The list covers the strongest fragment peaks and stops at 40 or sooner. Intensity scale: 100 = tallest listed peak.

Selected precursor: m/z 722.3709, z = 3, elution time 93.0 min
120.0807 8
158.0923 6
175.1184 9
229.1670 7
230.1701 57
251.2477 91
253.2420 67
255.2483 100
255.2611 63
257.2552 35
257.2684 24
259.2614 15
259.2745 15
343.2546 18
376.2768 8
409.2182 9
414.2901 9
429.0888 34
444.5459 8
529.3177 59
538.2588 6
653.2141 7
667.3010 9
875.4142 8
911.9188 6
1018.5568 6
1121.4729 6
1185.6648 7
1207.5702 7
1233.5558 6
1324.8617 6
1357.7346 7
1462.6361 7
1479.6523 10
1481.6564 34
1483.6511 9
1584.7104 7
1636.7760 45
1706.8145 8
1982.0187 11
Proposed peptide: [+229.1629]-LADPC[+57.0215]PK[+229.1629]EEEEFSR (99%)
Formula: C88[13C]8H151N21[15N]2O31S | Intensity explained: 28% | Backbone bonds with an ion: 7 of 13 | Protein match: Liver carboxylesterase 2-like (A0A3Q2CHP4) | Protein positions: 475-488 | Species: Cyprinodon variegatus | Residues the ladder does not order: P4-E9, F12-S13
Peak annotations:
  175.1184 y1
  409.2182 y3
  538.2588 y4
  667.3010 y5
  1636.7760 y11
  911.9188 y13++
  343.2546 b1
  414.2901 b2
  529.3177 b3
  158.0923 y1-NH3
  120.0807 imm(F)
  230.1701 tag ion

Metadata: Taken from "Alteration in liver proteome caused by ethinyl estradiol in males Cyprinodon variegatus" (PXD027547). The material is from Cyprinodon variegatus. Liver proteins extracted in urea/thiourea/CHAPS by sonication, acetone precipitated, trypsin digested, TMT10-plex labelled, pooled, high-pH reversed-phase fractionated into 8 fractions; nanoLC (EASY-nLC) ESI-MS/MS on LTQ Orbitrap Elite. Recorded for this sample: run type: fraction series; material: liver; sex: male; TMT mix: 5 ethinyl estradiol 100 ng/L pools and 5 solvent control (DMSO) pools; time: 7 days exposure. Digestion: trypsin. Measured on LTQ Orbitrap Elite.